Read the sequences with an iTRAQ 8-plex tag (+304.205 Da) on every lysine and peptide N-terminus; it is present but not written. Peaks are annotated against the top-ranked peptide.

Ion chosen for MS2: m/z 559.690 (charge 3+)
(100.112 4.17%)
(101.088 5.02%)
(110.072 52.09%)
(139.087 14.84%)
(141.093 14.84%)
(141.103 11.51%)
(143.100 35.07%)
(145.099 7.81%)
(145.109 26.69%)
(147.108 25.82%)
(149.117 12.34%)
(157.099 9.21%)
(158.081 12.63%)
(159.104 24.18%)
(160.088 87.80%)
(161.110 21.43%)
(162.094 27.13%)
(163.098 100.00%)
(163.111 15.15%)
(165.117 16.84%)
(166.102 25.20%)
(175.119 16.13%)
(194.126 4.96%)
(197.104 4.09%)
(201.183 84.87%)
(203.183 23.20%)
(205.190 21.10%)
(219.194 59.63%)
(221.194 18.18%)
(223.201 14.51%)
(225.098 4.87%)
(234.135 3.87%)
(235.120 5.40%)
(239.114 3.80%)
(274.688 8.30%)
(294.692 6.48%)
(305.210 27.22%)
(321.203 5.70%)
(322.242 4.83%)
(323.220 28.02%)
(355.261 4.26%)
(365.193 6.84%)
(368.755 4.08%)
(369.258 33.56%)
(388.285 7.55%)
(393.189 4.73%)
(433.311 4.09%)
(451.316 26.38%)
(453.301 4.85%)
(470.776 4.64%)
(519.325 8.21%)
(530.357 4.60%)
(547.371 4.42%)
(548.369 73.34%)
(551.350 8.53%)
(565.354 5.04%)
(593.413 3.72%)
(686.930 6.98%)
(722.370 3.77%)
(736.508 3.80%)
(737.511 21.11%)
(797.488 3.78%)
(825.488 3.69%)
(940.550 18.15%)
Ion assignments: y1 +K (451.316), y2 +P (548.369), y2^2 (274.688), y6 (940.550), y6^2 (470.776), b1 +K (737.511), b1^2 (369.258), b3^2 +PA (453.301), b5^2 +SH (565.354), y2-18 (530.357), y5-18 (825.488), int. PASH (393.189), H immonium (110.072), intact tag (305.210)
Putative IDs:
1. KPASHPK (strong)
Modified residues: only the fixed ones
Theoretical neutral mass: 1676.0502 Da
Share of listed intensity explained: 25%
Bond coverage: 4 of 6
Taxon: Acanthochromis polyacanthus
Residues the ladder does not order: P2-A3, S4-H5

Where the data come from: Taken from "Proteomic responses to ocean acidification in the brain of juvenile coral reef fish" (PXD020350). The sample under study is from Acanthochromis polyacanthus. Sample details: material: whole brain; time: juvenile, 5 weeks old; extract: protein, tryptic peptides, SCX fractionated; mixed channels: control and elevated CO2 (short-term, long-term, inter-generational) for sensitive and tolerant parental phenotypes. Enzymatic digestion was performed using trypsin. Instrument used: Q Exactive HF.